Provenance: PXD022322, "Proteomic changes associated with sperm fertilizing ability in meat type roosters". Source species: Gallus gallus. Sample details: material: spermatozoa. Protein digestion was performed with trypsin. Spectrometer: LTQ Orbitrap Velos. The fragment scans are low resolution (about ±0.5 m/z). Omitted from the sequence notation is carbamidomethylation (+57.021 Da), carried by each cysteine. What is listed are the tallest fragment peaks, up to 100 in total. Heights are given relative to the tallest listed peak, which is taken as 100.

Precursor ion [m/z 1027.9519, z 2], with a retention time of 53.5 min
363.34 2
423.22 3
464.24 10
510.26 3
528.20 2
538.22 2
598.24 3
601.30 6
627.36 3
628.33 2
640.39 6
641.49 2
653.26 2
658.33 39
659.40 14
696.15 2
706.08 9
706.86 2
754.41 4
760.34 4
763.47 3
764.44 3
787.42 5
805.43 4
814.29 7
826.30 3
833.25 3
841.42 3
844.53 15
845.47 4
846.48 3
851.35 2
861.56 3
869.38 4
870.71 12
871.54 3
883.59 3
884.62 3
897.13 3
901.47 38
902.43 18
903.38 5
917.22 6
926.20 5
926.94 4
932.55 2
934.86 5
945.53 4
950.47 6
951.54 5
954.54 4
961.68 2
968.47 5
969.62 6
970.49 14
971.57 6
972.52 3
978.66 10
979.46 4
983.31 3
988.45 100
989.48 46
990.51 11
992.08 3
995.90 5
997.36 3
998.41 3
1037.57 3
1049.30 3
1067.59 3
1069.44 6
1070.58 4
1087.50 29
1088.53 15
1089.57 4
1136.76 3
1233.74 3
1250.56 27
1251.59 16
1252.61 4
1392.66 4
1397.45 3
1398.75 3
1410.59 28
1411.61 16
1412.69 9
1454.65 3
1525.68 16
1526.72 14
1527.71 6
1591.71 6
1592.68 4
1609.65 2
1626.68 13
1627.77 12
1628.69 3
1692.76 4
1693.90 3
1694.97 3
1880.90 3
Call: VSELTDCYVSGWGHTGMR - firm
Mods: only the fixed ones | Theoretical neutral mass: 2053.8986 Da | Precursor mass error: -4.5 ppm | Share of listed intensity explained: 75% | Precursor neutral mass: 2053.889 Da | Residues whose order the peaks leave open: S2-E3, G16-M17
Ions assigned: y3 at 363.34 | y4 at 464.24 | y5 at 601.30 | b6-H2O at 627.36 | y6-H2O at 640.39 | y6-H2O isotope at 641.49 | y6 at 658.33 | y6 isotope at 659.40 | y12++ at 706.08 | y13++ at 763.47 | b7-H2O at 787.42 | b7 at 805.43 | y7-H2O at 826.30 | y7 at 844.53 | y7 isotope at 845.47 | y15++ at 870.71 | y8 at 901.47 | y8 isotope at 902.43 | b8-H2O at 950.47 | b8 at 968.47 | y9-H2O at 970.49 | y9-H2O isotope at 971.57 | y17++ at 978.66 | y9 at 988.45 | y9 isotope at 989.48 | b9 at 1067.59 | y10-H2O at 1069.44 | y10 at 1087.50 | y10 isotope at 1088.53 | y11 at 1250.56 | y11 isotope at 1251.59 | y12-H2O at 1392.66 | y12 at 1410.59 | y12 isotope at 1411.61 | b13 at 1454.65 | y13 at 1525.68 | y13 isotope at 1526.72 | b14 at 1591.71 | b14 isotope at 1592.68 | y14-NH3 at 1609.65 | y14 at 1626.68 | y14 isotope at 1627.77 | b15 at 1692.76 | b15 isotope at 1693.90 | b17 at 1880.90